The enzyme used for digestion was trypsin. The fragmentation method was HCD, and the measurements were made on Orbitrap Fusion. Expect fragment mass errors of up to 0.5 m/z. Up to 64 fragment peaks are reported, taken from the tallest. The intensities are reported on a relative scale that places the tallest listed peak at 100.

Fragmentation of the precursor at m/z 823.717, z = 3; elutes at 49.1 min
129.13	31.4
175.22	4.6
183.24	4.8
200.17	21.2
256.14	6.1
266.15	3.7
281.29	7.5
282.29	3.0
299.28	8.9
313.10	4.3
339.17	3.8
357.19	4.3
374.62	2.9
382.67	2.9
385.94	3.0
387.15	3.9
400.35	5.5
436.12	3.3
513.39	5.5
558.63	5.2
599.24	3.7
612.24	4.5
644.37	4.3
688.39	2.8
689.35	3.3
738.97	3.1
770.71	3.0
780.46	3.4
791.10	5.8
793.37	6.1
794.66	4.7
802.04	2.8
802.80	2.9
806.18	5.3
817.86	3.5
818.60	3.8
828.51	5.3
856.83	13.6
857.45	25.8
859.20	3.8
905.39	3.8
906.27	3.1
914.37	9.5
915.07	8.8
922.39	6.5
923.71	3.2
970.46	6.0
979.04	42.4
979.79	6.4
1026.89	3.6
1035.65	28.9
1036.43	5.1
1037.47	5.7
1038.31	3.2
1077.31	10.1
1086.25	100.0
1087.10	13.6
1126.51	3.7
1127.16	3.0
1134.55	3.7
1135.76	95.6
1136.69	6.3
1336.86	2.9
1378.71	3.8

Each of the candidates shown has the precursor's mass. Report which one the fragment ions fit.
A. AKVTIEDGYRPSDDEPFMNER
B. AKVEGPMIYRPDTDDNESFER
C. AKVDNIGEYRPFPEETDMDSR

Choice A, AKVTIEDGYRPSDDEPFMNER.

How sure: 99%
Annotation: {"y1": 175.22, "b2-NH3": 183.24, "b2": 200.17, "b3-H2O": 281.29, "b3": 299.28, "b4": 400.35, "b5": 513.39, "y6": 793.37, "y13++": 828.51, "y14++": 856.83, "y15++": 914.37, "y7": 922.39, "y16++": 979.04, "y17++": 1035.65, "y8": 1037.47, "y8 iso1": 1038.31, "y18-H2O++ or y18-NH3++": 1077.31, "y18++": 1086.25, "y9-H2O": 1134.55, "y19++": 1135.76}